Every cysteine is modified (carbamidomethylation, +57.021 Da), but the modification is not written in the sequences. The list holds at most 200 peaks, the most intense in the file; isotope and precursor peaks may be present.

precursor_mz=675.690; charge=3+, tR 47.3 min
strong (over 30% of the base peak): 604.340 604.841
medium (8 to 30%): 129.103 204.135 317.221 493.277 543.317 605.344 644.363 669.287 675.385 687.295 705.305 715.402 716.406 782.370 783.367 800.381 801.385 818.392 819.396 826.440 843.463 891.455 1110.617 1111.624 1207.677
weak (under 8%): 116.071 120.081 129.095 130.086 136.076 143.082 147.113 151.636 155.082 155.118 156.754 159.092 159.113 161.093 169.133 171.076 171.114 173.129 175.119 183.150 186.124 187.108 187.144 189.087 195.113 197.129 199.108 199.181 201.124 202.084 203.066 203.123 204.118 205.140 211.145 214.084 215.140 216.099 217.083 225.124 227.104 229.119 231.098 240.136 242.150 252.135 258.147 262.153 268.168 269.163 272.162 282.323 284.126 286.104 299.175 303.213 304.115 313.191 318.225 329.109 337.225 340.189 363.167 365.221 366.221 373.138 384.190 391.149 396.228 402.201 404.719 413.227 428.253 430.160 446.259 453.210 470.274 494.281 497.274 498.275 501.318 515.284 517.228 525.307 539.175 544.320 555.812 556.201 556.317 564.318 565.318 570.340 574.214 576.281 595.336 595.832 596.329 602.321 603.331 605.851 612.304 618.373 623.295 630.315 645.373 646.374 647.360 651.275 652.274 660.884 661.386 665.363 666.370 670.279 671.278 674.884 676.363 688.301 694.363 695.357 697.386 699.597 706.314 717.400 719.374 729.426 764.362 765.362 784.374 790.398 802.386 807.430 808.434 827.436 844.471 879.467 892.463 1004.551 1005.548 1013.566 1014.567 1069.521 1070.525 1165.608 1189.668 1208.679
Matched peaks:
147.113  y1+ +K
204.135  y2+ +G
317.221  y3+ +L
159.113  y3++
446.259  y4+ +E
543.317  y5+ +P
272.162  y5++
644.363  y6+ +T
715.402  y7+ +A
843.463  y8+ +Q
1013.566  y10+ +GL
1110.617  y11+ +P
555.812  y11++
1207.677  y12+ +P
604.340  y12++
660.884  y13++ +L
189.087  b2+ +ST
304.115  b3+ +D
391.149  b4+ +S
705.305  b8+
818.392  b9+ +L
1069.521  b12+ +PPG
129.103  y1-H2O+
130.086  y1-NH3+
186.124  y2-H2O+
187.108  y2-NH3+
428.253  y4-H2O+
525.307  y5-H2O+
697.386  y7-H2O+
826.440  y8-NH3+
413.227  y8-H2O++
1189.668  y12-H2O+
595.336  y12-H2O++
171.076  b2-H2O+
286.104  b3-H2O+
373.138  b4-H2O+
430.160  b5-H2O+
574.214  b7-H2O+
687.295  b8-H2O+
800.381  b9-H2O+
161.093  a2+
790.398  a9+
155.082  int PG
171.114  int GL
183.150  int LP-CO
195.113  int PP
199.108  int TP
202.084  int GSG
203.066  int DS
211.145  int LP
217.083  int TD
227.104  int PE
240.136  int SGL-H2O
242.150  int LQ
252.135  int PPG
258.147  int SGL
268.168  int PGL
299.175  int GLQ
313.191  int LQA
340.189  int PEL
365.221  int LPPG
396.228  int PGLQ
493.277  int PPGLQ
564.318  int PPGLQA
205.140  y2+ isotope
318.225  y3+ isotope
366.221  int LPPG isotope
494.281  int PPGLQ isotope
544.320  y5+ isotope
556.317  y11++ isotope
565.318  int PPGLQA isotope
595.832  y12-H2O++ isotope
596.329  y12-H2O++ 2nd isotope
604.841  y12++ isotope
605.344  y12++ 2nd isotope
605.851  y12++ 3rd isotope
661.386  y13++ isotope
688.301  b8-H2O+ isotope
706.314  b8+ isotope
716.406  y7+ isotope
801.385  b9-H2O+ isotope
802.386  b9-H2O+ 2nd isotope
819.396  b9+ isotope
827.436  y8-NH3+ isotope
844.471  y8+ isotope
1014.567  y10+ isotope
1070.525  b12+ isotope
1111.624  y11+ isotope
1208.679  y12+ isotope
Peptide: STDSGSGLLPPGLQATPELGK 0.99
Modified residues: none
Formula: C87H145N23O32
Theoretical neutral mass: 2024.0426 Da
Share of listed intensity explained: 73%
Protein: Tectonin beta-propeller repeat-containing protein 2 (TECPR2, O15040)
Position in protein: 415-435

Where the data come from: In terms of species, the sample is from Homo sapiens. Fragmentation: HCD.